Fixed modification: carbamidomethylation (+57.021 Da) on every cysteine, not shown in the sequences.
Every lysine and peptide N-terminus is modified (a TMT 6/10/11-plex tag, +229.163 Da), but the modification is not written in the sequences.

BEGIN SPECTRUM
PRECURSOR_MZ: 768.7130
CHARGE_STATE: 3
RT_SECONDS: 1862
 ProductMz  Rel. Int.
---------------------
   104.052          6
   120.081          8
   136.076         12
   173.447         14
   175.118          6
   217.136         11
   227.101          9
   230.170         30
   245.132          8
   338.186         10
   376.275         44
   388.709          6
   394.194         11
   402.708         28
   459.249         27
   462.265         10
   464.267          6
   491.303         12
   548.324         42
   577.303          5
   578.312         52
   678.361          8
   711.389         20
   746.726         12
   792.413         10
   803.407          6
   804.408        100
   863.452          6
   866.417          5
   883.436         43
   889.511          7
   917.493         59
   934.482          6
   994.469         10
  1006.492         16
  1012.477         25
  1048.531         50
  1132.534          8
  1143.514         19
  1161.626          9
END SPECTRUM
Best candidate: YANPEIMIMEN[Deamidated]GYGDK (highly likely)
Chemical formula: C96[13C]8H160N20[15N]2O32S2
Theoretical neutral mass: 2303.1220 Da
Precursor mass error: -2.1 ppm
Intensity explained: 73%
Backbone bonds with an ion: 12 of 15
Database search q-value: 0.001
Precursor neutral mass: 2303.117 Da
Residues the ladder does not order: Y1-A2, P4-E5, N11-G12
Annotated peaks:
y1+ +K: 376.275
y2+ +D: 491.303
y3+ +G: 548.324
y4+ +Y: 711.389
y6+ +N[Deamidated]G: 883.436
y7+ +E: 1012.477
y8+ +M: 1143.514
b2+ +YA: 464.267
b3+ +N: 578.312
b5+ +PE: 804.408
b6+ +I: 917.493
b7+ +M: 1048.531
b8+ +I: 1161.626
y7-H2O+: 994.469
int(IM-CO): 217.136
int(PE): 227.101
int(IM): 245.132
M immonium: 104.052
Y immonium: 136.076
whole tag: 230.170

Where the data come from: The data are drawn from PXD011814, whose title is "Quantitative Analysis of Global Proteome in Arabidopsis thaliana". The sample under study is from Arabidopsis thaliana. Sample details: material: seedling. The proteins underwent trypsin digestion. Spectra were recorded on Q Exactive using HCD fragmentation.